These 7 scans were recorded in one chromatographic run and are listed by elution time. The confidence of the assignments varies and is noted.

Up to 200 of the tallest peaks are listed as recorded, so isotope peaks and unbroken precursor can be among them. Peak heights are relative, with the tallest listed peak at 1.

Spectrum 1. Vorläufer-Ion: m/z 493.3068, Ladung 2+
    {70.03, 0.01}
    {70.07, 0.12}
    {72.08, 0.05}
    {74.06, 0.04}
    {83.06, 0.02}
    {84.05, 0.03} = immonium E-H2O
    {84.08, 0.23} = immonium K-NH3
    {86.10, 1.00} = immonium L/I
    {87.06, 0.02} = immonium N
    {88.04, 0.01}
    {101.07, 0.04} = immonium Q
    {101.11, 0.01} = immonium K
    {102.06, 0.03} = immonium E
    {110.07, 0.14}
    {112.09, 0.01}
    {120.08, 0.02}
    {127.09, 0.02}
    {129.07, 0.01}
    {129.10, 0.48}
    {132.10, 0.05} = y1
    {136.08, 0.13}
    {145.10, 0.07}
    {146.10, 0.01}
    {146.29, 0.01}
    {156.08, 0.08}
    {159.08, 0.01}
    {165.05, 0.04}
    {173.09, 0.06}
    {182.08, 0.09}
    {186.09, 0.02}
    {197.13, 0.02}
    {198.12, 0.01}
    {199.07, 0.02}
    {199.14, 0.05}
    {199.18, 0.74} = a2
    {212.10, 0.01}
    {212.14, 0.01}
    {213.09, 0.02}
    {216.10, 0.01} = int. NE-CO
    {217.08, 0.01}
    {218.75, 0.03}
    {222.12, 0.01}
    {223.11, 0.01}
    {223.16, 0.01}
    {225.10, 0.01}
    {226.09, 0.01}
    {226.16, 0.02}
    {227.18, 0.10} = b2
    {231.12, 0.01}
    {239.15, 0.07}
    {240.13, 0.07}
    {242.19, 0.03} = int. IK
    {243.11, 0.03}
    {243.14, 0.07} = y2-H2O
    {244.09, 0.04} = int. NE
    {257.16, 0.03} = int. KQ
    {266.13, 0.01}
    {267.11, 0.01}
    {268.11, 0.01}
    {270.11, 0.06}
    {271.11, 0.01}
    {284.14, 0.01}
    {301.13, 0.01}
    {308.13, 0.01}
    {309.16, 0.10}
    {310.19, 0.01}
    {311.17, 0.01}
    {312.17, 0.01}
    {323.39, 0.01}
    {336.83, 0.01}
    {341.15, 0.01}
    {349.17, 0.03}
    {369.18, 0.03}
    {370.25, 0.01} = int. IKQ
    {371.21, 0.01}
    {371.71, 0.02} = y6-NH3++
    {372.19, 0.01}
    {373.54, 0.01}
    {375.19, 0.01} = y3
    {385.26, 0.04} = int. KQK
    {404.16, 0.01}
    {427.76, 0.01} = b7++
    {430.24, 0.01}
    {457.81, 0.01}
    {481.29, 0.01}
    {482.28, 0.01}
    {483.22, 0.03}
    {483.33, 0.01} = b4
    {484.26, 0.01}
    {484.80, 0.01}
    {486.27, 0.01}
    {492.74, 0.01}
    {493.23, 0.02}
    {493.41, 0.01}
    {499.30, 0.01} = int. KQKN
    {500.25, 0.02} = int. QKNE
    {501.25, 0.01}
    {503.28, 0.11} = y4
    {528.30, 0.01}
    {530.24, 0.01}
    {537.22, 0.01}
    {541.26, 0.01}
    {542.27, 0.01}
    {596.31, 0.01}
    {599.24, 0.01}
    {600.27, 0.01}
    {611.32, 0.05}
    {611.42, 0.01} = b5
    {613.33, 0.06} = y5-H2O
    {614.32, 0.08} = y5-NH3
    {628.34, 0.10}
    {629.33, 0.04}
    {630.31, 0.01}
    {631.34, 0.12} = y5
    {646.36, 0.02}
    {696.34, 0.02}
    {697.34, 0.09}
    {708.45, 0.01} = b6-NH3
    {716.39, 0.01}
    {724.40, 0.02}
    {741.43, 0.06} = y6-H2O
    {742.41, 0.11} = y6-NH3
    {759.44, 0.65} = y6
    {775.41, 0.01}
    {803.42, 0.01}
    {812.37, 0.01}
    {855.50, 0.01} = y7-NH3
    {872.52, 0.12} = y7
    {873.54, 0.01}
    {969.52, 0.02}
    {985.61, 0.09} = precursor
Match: LIKQKNEL, probability 95%
Protein match: Centromere-associated protein E (CENPE, Q02224)
Precursor neutral mass: 984.599 Da

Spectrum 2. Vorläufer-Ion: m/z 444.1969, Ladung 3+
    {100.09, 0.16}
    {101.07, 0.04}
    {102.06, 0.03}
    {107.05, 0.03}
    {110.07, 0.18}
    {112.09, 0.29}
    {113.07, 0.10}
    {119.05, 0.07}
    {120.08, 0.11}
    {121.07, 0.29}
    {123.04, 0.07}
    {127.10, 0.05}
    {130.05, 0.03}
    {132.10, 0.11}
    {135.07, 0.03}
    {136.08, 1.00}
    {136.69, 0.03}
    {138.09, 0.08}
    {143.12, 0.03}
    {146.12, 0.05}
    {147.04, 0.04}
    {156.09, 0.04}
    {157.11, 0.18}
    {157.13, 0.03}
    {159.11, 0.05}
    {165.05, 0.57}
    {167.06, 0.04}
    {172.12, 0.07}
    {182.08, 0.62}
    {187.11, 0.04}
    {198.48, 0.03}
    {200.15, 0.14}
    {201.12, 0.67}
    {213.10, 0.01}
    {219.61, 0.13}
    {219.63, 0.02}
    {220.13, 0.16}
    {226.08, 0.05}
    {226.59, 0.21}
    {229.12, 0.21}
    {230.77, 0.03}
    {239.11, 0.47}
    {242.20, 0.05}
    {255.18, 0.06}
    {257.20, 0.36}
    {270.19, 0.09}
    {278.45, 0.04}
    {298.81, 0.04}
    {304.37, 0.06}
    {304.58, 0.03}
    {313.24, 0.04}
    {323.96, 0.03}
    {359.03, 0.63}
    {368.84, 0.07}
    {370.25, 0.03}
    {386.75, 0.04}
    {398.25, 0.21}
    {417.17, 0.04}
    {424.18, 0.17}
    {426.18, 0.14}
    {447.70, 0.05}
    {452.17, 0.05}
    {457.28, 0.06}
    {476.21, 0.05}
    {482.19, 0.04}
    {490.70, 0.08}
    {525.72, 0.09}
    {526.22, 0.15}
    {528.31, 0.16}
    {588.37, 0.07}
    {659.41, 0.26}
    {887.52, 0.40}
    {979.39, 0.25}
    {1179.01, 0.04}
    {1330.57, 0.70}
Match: no confident match
Precursor neutral mass: 1329.569 Da

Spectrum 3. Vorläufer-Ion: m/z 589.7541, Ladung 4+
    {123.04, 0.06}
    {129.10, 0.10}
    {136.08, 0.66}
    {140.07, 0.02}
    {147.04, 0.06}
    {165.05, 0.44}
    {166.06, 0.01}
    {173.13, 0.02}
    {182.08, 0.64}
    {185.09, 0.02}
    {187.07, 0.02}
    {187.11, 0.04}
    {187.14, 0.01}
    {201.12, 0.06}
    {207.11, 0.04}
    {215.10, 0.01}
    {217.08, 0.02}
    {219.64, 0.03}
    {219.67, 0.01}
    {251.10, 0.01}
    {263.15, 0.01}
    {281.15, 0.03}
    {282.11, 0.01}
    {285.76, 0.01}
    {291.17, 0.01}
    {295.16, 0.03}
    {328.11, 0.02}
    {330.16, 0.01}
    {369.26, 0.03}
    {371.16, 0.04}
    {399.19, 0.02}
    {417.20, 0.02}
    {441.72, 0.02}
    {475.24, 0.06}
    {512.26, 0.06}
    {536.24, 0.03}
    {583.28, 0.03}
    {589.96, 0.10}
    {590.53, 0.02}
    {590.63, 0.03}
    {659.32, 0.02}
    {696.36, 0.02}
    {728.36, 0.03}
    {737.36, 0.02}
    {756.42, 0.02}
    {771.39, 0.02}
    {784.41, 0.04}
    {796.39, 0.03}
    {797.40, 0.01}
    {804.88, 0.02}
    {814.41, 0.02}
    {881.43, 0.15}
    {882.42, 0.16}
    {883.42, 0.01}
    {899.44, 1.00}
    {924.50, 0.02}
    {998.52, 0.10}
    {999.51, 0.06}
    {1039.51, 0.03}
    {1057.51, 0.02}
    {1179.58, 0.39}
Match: unknown
Precursor neutral mass: 2354.987 Da

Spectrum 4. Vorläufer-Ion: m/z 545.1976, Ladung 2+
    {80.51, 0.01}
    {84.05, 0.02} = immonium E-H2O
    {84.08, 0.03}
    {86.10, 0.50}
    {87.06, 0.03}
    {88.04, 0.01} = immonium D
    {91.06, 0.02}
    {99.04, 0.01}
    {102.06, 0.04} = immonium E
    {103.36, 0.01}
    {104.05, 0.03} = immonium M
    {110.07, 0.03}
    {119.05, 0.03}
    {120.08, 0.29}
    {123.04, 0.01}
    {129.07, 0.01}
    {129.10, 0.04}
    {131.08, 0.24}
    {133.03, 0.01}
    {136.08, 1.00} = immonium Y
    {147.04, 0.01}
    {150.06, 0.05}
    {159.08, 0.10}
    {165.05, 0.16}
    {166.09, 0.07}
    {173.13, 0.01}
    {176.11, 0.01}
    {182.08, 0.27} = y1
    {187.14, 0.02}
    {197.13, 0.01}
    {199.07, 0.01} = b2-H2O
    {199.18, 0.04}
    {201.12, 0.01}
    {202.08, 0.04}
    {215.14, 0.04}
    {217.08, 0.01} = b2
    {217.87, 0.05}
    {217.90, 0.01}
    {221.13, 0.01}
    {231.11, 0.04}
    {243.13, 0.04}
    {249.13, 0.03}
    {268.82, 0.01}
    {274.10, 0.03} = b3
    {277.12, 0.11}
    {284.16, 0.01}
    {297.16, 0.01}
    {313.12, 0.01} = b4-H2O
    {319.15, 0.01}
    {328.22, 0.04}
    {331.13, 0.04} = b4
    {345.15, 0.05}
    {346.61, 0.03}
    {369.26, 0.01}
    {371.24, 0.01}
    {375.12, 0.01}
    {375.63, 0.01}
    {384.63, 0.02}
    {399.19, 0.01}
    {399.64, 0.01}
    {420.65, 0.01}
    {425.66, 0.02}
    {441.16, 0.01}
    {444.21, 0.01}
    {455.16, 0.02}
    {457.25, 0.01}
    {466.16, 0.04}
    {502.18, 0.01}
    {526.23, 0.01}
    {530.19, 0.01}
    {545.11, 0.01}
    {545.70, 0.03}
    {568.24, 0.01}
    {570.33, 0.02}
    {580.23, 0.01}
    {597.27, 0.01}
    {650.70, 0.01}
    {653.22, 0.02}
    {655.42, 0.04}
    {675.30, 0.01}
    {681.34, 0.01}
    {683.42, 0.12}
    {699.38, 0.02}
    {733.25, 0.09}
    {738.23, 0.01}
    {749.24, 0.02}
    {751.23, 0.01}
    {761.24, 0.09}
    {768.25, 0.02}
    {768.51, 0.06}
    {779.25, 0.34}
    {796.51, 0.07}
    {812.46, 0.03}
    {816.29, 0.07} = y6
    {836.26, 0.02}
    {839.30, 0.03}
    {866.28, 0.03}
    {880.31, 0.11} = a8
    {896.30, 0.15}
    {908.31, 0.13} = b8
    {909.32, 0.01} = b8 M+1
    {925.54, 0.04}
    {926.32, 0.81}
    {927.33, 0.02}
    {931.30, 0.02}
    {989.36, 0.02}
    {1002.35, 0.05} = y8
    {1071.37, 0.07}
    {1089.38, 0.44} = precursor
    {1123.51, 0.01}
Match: SEGGWM(ox)EDY, probability 50%
Precursor neutral mass: 1088.381 Da

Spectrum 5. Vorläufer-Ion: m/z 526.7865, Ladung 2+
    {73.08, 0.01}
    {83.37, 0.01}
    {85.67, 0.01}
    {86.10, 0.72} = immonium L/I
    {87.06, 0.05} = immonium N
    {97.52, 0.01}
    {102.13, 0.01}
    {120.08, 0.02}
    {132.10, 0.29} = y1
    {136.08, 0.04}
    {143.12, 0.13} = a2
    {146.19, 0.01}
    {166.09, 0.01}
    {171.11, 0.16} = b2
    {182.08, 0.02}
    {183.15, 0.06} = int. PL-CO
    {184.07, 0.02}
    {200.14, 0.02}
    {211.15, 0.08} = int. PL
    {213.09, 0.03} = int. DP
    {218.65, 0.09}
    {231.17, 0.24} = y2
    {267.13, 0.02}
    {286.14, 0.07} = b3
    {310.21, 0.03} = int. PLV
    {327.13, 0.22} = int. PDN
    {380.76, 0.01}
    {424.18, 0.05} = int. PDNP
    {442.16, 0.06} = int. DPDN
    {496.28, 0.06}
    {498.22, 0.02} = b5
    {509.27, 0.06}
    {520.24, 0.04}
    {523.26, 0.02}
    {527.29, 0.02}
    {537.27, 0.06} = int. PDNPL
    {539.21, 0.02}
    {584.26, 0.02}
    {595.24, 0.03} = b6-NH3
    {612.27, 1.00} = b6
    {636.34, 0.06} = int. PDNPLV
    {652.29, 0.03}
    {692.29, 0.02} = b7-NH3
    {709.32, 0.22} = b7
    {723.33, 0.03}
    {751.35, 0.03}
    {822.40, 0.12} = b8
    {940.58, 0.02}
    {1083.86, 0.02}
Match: VADPDNPLVL, probability 98%
Protein match: Dolichyl-diphosphooligosaccharide--protein glycosyltransferase 48 kDa subunit (DDOST, P39656)
Precursor neutral mass: 1051.558 Da

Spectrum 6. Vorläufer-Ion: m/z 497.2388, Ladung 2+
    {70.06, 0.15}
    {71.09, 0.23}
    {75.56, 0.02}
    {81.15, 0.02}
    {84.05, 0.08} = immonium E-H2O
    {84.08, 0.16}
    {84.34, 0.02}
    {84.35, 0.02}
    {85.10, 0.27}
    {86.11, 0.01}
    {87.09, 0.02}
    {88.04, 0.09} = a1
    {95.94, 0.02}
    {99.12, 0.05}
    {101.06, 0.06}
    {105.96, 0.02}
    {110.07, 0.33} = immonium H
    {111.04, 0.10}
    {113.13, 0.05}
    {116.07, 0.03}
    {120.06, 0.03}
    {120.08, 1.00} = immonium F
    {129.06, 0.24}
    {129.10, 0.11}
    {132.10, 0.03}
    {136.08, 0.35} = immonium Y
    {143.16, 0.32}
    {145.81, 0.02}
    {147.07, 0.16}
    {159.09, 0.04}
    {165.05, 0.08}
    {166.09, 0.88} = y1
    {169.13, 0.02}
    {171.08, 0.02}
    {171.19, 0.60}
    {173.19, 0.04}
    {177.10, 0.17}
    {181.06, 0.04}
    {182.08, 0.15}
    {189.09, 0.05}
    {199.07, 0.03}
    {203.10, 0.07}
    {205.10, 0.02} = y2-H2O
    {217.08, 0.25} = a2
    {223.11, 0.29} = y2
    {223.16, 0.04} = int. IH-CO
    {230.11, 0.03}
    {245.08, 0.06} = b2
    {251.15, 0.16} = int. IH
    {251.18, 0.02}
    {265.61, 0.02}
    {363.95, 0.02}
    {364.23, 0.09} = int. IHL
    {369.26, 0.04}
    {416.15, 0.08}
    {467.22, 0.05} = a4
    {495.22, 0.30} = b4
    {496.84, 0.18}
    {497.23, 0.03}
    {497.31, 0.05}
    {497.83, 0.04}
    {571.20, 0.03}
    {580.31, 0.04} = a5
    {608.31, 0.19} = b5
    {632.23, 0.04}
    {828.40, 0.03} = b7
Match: DEIHLYGF, probability 80%
Precursor neutral mass: 992.463 Da

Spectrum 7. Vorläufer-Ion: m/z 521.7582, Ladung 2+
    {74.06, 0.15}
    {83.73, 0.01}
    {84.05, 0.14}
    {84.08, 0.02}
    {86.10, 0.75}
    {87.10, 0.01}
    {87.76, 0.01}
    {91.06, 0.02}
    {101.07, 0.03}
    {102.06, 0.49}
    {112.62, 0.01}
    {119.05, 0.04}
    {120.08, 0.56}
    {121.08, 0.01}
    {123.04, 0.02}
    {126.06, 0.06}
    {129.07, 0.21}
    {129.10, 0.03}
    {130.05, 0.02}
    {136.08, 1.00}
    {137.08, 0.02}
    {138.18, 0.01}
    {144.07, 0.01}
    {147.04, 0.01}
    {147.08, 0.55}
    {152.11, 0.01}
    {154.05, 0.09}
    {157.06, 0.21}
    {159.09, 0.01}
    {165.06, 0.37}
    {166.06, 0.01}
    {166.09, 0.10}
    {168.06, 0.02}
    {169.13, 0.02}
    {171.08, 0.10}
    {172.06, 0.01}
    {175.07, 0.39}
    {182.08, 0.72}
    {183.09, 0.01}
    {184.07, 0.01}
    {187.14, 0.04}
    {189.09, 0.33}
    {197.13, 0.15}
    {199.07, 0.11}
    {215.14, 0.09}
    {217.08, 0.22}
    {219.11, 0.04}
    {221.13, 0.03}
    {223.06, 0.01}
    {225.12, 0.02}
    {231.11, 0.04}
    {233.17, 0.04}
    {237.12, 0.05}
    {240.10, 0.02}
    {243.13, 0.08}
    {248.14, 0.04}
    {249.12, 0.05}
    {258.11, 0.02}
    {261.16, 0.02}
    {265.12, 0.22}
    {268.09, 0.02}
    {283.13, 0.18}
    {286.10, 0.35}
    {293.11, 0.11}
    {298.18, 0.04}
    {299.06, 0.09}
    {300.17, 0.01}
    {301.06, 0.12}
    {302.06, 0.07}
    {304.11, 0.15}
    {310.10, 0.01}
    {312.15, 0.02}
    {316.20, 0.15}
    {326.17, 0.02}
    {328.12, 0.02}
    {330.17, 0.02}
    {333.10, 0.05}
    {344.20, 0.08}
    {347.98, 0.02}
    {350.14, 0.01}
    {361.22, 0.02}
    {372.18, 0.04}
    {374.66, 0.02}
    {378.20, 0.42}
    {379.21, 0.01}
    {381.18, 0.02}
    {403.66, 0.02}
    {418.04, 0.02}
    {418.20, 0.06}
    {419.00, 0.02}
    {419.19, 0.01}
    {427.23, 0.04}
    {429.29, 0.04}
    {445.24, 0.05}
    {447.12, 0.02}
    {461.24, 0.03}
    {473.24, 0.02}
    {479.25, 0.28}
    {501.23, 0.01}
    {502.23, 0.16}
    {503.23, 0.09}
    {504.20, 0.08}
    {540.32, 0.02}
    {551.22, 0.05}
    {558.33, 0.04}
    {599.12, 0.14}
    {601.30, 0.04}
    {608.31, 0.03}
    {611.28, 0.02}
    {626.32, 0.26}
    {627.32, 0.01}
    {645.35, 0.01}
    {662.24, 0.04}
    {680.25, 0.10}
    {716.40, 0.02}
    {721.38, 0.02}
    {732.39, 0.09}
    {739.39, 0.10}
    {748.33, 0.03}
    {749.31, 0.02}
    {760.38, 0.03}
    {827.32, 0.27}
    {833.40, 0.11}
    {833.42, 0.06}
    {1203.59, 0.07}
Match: no confident match
Precursor neutral mass: 1041.502 Da

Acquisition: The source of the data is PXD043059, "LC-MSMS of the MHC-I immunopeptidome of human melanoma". The sample under study is from Homo sapiens. Experimental condition: extract: MHC class I immunoprecipitated peptides. Keep in mind that nobody digested this sample with a protease before measuring it. Data were collected on orbitrap.